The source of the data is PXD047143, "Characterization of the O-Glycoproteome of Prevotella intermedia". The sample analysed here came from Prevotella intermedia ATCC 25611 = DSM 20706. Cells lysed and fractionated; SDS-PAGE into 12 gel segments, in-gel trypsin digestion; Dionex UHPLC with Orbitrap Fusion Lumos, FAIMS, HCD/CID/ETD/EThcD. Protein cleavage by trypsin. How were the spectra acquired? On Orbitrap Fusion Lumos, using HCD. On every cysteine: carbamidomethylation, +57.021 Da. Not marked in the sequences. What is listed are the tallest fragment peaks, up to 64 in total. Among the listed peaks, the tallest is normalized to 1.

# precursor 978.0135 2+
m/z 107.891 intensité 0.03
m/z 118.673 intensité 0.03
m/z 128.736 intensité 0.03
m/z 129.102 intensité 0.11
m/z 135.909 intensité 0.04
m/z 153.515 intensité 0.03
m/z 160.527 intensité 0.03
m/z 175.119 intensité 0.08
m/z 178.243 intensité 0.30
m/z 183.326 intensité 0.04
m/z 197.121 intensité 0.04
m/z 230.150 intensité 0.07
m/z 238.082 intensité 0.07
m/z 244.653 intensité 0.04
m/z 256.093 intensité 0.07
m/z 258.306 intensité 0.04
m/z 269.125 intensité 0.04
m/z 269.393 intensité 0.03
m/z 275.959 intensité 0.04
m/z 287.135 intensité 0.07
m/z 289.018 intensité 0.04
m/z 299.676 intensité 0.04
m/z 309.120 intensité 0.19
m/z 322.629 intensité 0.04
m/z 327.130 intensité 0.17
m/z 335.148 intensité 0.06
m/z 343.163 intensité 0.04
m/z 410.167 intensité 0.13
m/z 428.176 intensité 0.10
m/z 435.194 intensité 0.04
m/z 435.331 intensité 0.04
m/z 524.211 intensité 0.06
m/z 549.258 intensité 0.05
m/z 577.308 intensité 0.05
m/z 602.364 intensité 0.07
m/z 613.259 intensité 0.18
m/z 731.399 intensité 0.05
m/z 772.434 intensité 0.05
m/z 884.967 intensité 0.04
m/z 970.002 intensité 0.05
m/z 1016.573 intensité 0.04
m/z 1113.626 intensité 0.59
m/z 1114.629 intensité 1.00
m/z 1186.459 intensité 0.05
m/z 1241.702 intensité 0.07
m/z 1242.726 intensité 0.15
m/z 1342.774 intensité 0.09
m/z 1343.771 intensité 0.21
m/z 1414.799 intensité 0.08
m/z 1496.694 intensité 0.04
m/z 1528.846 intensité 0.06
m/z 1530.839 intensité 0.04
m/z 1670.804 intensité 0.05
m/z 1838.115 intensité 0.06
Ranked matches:
1. GN[-17.0265]TATNATKPATLETGAVVR: 70%
Labelled peaks:
m/z 107.891 intensité 0.03 "unknown"
m/z 118.673 intensité 0.03 "unknown"
m/z 128.736 intensité 0.03 "unknown"
m/z 129.102 intensité 0.11 "unknown"
m/z 135.909 intensité 0.04 "unknown"
m/z 153.515 intensité 0.03 "unknown"
m/z 160.527 intensité 0.03 "unknown"
m/z 175.119 intensité 0.08 "y1"
m/z 178.243 intensité 0.30 "unknown"
m/z 183.326 intensité 0.04 "unknown"
m/z 197.121 intensité 0.04 "unknown"
m/z 230.150 intensité 0.07 "unknown"
m/z 238.082 intensité 0.07 "b3-H2O"
m/z 244.653 intensité 0.04 "unknown"
m/z 256.093 intensité 0.07 "b3"
m/z 258.306 intensité 0.04 "unknown"
m/z 269.125 intensité 0.04 "internal ATN-H2O"
m/z 269.393 intensité 0.03 "unknown"
m/z 275.959 intensité 0.04 "unknown"
m/z 287.135 intensité 0.07 "internal ATN"
m/z 289.018 intensité 0.04 "unknown"
m/z 299.676 intensité 0.04 "unknown"
m/z 309.120 intensité 0.19 "b4-H2O"
m/z 322.629 intensité 0.04 "unknown"
m/z 327.130 intensité 0.17 "b4"
m/z 335.148 intensité 0.06 "unknown"
m/z 343.163 intensité 0.04 "unknown"
m/z 410.167 intensité 0.13 "b5-H2O"
m/z 428.176 intensité 0.10 "b5"
m/z 435.194 intensité 0.04 "unknown"
m/z 435.331 intensité 0.04 "unknown"
m/z 524.211 intensité 0.06 "b6-H2O"
m/z 549.258 intensité 0.05 "unknown"
m/z 577.308 intensité 0.05 "unknown"
m/z 602.364 intensité 0.07 "y6"
m/z 613.259 intensité 0.18 "b7"
m/z 731.399 intensité 0.05 "y7"
m/z 772.434 intensité 0.05 "unknown"
m/z 884.967 intensité 0.04 "unknown"
m/z 970.002 intensité 0.05 "unknown"
m/z 1016.573 intensité 0.04 "y10"
m/z 1113.626 intensité 0.59 "y11"
m/z 1114.629 intensité 1.00 "unknown"
m/z 1186.459 intensité 0.05 "unknown"
m/z 1241.702 intensité 0.07 "unknown"
m/z 1242.726 intensité 0.15 "unknown"
m/z 1342.774 intensité 0.09 "y13"
m/z 1343.771 intensité 0.21 "unknown"
m/z 1414.799 intensité 0.08 "unknown"
m/z 1496.694 intensité 0.04 "unknown"
m/z 1528.846 intensité 0.06 "unknown"
m/z 1530.839 intensité 0.04 "unknown"
m/z 1670.804 intensité 0.05 "unknown"
m/z 1838.115 intensité 0.06 "unknown"